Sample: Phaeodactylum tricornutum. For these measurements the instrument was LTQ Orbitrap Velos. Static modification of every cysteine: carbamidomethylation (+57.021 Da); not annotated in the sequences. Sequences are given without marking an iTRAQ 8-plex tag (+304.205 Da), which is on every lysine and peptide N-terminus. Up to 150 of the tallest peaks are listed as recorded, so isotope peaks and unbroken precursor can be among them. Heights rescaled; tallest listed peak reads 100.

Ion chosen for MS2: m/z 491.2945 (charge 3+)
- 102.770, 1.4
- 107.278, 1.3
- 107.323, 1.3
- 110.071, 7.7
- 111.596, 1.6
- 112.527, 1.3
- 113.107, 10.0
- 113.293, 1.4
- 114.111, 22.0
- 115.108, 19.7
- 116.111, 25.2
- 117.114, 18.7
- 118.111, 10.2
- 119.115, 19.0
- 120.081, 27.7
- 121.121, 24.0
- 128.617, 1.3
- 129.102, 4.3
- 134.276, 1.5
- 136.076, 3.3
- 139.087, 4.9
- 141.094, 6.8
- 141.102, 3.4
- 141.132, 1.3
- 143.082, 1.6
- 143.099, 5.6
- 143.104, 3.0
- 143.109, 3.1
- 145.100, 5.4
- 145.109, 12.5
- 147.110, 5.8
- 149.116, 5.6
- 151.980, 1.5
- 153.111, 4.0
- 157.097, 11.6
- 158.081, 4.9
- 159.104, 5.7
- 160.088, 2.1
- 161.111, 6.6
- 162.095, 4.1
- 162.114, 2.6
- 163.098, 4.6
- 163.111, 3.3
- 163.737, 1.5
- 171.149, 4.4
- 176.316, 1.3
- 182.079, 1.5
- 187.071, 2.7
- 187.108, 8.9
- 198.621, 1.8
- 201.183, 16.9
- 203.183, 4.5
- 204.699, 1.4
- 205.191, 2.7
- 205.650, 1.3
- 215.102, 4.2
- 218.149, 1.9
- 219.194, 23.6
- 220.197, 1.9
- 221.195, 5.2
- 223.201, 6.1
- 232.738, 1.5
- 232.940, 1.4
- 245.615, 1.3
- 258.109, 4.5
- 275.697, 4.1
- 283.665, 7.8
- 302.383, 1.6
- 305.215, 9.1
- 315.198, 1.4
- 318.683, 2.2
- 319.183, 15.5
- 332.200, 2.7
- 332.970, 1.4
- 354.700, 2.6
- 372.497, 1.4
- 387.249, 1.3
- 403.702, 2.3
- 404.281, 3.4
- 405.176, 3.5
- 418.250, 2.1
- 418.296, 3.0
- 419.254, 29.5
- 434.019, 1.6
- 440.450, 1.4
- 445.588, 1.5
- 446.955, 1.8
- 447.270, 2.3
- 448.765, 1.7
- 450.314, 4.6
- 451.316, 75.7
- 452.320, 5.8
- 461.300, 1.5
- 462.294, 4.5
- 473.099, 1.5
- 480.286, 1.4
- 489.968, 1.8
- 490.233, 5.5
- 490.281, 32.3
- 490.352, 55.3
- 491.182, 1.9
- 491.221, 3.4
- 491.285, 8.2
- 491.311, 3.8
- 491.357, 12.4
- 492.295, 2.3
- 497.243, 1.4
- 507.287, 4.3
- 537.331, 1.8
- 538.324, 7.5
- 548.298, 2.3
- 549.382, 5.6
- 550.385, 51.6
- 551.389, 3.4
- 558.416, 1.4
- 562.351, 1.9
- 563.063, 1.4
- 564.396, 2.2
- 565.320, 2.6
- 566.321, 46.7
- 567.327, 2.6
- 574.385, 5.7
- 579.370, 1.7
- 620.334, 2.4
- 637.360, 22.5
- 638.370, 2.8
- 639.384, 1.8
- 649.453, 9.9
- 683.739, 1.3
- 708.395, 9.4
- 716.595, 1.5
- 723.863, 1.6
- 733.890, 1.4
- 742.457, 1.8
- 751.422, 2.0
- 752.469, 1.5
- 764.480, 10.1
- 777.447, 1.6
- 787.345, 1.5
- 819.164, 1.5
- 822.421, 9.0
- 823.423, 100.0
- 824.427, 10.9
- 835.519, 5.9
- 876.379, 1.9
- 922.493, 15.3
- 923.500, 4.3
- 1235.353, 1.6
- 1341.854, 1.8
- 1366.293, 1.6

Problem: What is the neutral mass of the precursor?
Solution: In daltons, 1470.862, from (m/z − 1.00728) × 3.

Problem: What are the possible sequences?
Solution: NFAADVVK
Confidence in the match: very high
Next best: none

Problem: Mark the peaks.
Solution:
  113.107 tag reporter
  114.111 tag reporter
  115.108 tag reporter
  116.111 tag reporter
  117.114 tag reporter
  118.111 tag reporter
  119.115 tag reporter
  121.121 tag reporter
  143.082 internal AA
  187.071 internal AD
  187.108 internal DV-CO
  215.102 internal DV
  258.109 internal AAD
  275.697 y2^2
  305.215 tag ion
  405.176 internal FAAD
  419.254 b1
  451.316 y1
  452.320 y1+i
  538.324 a2
  550.385 y2
  551.389 y2+i
  566.321 b2
  567.327 b2+i
  620.334 b3-NH3
  637.360 b3
  638.370 b3+i
  639.384 b3+2i
  649.453 y3
  708.395 b4
  764.480 y4
  823.423 b5
  824.427 b5+i
  835.519 y5
  922.493 b6
  923.500 b6+i

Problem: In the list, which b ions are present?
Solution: b1, b2, b3, b4, b5 and b6.

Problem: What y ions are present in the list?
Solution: y1, y2, y3, y4 and y5.

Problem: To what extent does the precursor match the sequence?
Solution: With a calculated m/z of 491.2958, the error comes to -2.7 ppm.